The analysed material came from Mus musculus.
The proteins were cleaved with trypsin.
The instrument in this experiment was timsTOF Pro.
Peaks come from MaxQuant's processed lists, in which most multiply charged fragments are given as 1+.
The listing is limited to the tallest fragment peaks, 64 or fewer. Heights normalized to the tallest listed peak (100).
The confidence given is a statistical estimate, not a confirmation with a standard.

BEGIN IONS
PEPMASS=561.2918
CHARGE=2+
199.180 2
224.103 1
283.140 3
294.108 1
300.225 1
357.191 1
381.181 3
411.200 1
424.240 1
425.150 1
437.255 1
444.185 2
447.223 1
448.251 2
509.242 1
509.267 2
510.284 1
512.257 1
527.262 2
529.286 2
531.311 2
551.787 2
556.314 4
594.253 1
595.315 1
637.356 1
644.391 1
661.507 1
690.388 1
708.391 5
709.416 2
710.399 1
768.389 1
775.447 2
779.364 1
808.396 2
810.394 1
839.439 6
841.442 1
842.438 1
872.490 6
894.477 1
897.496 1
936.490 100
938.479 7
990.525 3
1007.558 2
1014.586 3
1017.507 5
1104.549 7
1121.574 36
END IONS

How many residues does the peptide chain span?
Residues: 9.

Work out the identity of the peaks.
381.181 y3 +SM[+15.9949]K | 595.315 y4 +K[+86.0368] | 708.391 y5 +L | 839.439 y6 +M | 936.490 y7 +P | 283.140 b3 +NAP | 527.262 b5 +ML | 531.311 y4-CH4SO | 690.388 y5-H2O | 872.490 y7-CH4SO | 529.286 precursor-CH4SO²⁺ | 1121.574 precursor | 556.314 int(PMLK[+86.0368])

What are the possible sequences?
- NAPMLK[+86.0368]SM[+15.9949]K, 85%
- something else, 15%

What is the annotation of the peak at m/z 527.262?
m/z 527.262 is labelled b5, which refers to the first 5 residues (NAPML), charge 1+.

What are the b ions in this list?
b3 and b5.

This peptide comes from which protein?
Small nuclear ribonucleoprotein Sm D3 (Snrpd3, P62320), residues 79 to 87.

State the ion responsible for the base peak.
The ion y7 accounts for m/z 936.490: the last 7 residues (PMLKSMK), charge 1+.